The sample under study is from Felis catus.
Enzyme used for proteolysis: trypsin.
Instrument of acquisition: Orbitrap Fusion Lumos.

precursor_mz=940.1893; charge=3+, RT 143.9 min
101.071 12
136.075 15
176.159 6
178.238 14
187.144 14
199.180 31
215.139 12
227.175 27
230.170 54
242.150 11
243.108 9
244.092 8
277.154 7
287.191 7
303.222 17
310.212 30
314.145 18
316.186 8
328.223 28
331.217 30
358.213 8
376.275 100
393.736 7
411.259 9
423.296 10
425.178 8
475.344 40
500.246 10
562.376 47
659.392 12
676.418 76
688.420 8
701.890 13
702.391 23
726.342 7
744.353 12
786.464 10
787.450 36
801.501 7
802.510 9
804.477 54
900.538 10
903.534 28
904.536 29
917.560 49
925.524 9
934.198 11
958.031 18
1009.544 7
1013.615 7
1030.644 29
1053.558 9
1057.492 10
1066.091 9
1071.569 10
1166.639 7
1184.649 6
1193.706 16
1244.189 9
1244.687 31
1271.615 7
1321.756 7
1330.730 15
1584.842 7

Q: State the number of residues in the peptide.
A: 23 amino acid residues.

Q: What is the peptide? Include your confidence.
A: IITITGTQDQIQNAQYLLQNSVK(+229.16)
Posterior probability: 99%

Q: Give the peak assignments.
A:
y1 +K(+229.16) 376.275
y2 +V 475.344
y3 +S 562.376
y4 +N 676.418
y5 +Q 804.477
y6 +L 917.560
y7 +L 1030.644
y8 +Y 1193.706
y9 +Q 1321.756
b2 +II 227.175
b3 +T 328.223
b10 1071.569
b11 +I 1184.649
y4-NH3 659.392
y5-H2O 786.464
y5-NH3 787.450
y5-H2O++ 393.736
y6-NH3 900.538
y7-NH3 1013.615
b3-H2O 310.212
b4-H2O 423.296
b10-H2O 1053.558
b11-H2O 1166.639
a2 199.180
internal IT-CO 187.144
internal IT 215.139
internal QI 242.150
internal QN 243.108
internal QD 244.092
internal YL 277.154
internal QNA 314.145
internal TIT 316.186
immonium Q 101.071
immonium Y 136.075
whole tag 230.170

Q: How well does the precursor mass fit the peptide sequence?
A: Expected m/z 940.1886; deviation +0.8 ppm.

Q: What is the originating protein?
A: Heterogeneous nuclear ribonucleoprotein K (HNRNPK, A0ABI7WK84), residues 434 to 456.

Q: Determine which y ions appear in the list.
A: y1, y2, y3, y4, y5, y6, y7, y8 and y9.